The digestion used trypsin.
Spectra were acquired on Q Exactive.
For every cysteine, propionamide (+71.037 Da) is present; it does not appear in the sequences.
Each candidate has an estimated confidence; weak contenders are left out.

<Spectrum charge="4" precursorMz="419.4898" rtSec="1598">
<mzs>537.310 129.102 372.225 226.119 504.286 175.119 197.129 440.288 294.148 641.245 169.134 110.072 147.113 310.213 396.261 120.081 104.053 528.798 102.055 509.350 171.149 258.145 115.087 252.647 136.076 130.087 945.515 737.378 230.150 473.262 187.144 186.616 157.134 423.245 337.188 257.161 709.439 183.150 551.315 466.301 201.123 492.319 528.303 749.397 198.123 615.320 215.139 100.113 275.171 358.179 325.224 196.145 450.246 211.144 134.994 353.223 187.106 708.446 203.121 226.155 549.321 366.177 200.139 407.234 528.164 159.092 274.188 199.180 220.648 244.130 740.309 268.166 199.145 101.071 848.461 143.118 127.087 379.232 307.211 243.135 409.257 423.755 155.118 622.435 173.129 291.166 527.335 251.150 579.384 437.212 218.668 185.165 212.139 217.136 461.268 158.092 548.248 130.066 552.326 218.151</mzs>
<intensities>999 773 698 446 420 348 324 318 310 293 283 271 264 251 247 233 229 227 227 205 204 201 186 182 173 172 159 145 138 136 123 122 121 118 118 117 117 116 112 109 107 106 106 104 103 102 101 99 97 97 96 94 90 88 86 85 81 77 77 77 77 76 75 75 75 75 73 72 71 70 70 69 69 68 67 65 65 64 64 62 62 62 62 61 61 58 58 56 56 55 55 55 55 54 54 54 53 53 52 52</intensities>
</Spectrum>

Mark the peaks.
imm Q 101.07, imm M 104.05, imm H 110.07, y1-H2O 129.10, y1-NH3 130.09, y1 147.11, y3++ 186.62, b2 226.16, y2-H2O 257.16, y2-NH3 258.15, internal PVA 268.17, y2 275.17, b3-H2O 307.21, b3 325.22, internal HLD 366.18, y3 372.23, b4-NH3 379.23, b4 396.26, internal AHLD 437.21, internal LQAH 450.25, b5-NH3 492.32, b5 509.35, b10-H2O++ 528.30, b10-NH3++ 528.80, b10++ 537.31, b7 708.45

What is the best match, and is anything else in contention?
1) KPVALQAHLDMVPQK: 99%

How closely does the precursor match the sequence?
theoretical_mz=419.4895; error=+0.8 ppm.

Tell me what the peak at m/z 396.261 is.
The identity of the m/z 396.261 peak is b4: the first 4 residues (KPVA), charge 1+.

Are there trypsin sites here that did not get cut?
Missed cleavages: none.

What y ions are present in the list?
y1, y2 and y3.